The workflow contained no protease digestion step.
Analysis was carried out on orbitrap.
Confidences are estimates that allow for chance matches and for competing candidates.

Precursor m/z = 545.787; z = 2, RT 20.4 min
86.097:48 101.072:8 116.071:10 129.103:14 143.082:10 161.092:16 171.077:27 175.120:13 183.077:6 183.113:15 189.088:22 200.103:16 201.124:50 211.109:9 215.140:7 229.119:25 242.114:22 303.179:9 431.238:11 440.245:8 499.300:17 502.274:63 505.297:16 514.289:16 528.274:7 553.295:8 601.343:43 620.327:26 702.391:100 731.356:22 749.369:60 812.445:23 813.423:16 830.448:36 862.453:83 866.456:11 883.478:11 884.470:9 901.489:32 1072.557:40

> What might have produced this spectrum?
1) EVIEDTKEK (0.99)

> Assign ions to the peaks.
86.097: L/I immonium | 129.103: y1-18 | 201.124: a2 | 211.109: b2-18 | 229.119: b2 | 505.297: y4 | 620.327: y5 | 731.356: y6-18 | 749.369: y6 | 862.453: y7
Probable second peptide in the scan: STAQTVAQQR, 2+, precursor 545.29. Ions: 175.120: y1 | 189.088: b2 | 303.179: y2 | 431.238: y3 | 502.274: y4 | 601.343: y5 | 702.391: y6 | 830.448: y7 | 901.489: y8